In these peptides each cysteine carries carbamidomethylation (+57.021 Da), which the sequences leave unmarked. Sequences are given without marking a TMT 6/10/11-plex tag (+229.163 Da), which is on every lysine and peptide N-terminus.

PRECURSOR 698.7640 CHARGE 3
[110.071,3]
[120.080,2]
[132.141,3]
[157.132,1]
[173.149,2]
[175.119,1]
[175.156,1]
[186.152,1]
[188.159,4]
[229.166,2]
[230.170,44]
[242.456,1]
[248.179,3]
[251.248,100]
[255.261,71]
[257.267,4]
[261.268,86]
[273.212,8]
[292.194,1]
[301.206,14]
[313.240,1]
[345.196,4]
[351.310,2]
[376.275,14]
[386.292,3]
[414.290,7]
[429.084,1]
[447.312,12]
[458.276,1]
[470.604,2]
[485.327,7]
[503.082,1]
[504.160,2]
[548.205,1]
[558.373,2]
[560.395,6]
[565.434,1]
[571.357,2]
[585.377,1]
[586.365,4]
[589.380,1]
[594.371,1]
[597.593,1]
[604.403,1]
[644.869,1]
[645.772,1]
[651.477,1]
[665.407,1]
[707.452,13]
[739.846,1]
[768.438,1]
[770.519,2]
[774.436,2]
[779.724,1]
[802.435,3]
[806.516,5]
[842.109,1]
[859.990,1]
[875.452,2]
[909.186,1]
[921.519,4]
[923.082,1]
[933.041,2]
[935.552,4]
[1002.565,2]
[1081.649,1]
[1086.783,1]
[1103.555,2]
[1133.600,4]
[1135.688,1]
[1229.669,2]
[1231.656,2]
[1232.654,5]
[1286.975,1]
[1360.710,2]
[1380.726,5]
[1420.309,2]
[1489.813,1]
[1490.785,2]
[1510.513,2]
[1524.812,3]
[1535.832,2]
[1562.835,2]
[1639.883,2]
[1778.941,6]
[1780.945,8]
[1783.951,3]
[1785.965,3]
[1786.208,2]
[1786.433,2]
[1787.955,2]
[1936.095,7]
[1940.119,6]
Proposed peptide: AIATSEKEVFIAK 99%
Modified residues: only the fixed ones
Error: -0.1 ppm
Explained intensity: 21%
Bonds covered: 6 of 12
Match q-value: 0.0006
From protein: Collagen, type VI, alpha (MGAL_10B022863, A0A8B6H779)
Species: Mytilus galloprovincialis
Neutral mass: 2093.270 Da
Order not shown by the fragments: T4-F10
Fragment annotation:
immonium F 120.08
intact tag 230.17
a1 273.21
b1 301.21
y1 376.28
a2 386.29
b2 414.29
y2 447.31
b3 485.33
y3 560.40

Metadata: The sample derives from Mytilus galloprovincialis. Conditions of this sample: run type: fraction series; material: gills; mixed conditions: control, solvent control (acetone) and TDCPP 10 µg/L at 7 and 28 days; extract: high pH reversed-phase peptide fraction; fraction: fraction 6. Cleavage enzyme: trypsin. MS/MS acquired on LTQ Orbitrap Elite.